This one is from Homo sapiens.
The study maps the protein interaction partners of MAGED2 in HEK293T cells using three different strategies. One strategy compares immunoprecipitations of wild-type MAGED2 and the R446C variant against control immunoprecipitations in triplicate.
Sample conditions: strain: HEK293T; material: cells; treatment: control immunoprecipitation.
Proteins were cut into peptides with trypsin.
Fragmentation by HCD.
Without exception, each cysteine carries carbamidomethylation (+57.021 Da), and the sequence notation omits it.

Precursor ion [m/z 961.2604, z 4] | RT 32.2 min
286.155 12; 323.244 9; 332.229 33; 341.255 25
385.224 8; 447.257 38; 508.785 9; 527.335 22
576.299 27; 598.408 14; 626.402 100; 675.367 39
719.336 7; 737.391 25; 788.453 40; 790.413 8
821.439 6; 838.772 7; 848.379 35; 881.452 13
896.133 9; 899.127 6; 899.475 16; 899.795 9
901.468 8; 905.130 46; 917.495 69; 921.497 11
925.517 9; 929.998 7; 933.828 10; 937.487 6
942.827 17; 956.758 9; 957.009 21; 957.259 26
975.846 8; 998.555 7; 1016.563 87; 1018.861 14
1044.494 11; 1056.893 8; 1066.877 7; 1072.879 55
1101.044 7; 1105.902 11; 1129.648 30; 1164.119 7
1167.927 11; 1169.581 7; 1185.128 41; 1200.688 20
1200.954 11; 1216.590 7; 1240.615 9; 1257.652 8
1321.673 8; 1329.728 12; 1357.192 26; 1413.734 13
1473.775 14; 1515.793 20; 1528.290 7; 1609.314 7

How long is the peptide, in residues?
It contains 35 residues.

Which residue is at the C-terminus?
It is lysine (K).

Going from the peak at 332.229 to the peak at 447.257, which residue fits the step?
Gap 115.028: asparagine (N) with deamidation, residue mass 115.027.

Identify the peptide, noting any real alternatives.
KLVWVPSDKSGFEPASLKEEVGEEAIVELVEN(+0.98)GKK
Match probability: 99%

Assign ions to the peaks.
m/z 626.40: b5
m/z 1016.56: y9
m/z 917.50: y8
m/z 1072.88: y30+++
m/z 905.13: b25+++
m/z 1185.13: y22++
m/z 788.45: y7
m/z 675.37: y6
m/z 447.26: y4
m/z 332.23: y3
m/z 1129.65: y10
m/z 576.30: y5
m/z 1357.19: b25++
m/z 957.26: parent-NH3++++ isotope
m/z 737.39: b13++
m/z 341.26: b3
m/z 527.34: b4
m/z 957.01: parent-NH3++++
m/z 1200.69: y11
m/z 1515.79: y14
m/z 942.83: b26+++
m/z 1473.78: b13
m/z 1018.86: b28+++
m/z 598.41: a5
m/z 1413.73: b26++
m/z 881.45: b24+++
m/z 1329.73: y12
m/z 286.16: int VW
m/z 921.50: b17++
m/z 1105.90: y31+++
m/z 1167.93: y32+++
m/z 1200.95: y33+++
m/z 508.79: y9++
m/z 956.76: parent-H2O++++
m/z 925.52: b8
m/z 323.24: b3-H2O
m/z 975.85: b27+++
m/z 385.22: int VWV
m/z 1321.67: b24++
m/z 901.47: y25+++
m/z 998.56: y9-H2O
m/z 1164.12: b21++
m/z 821.44: b15++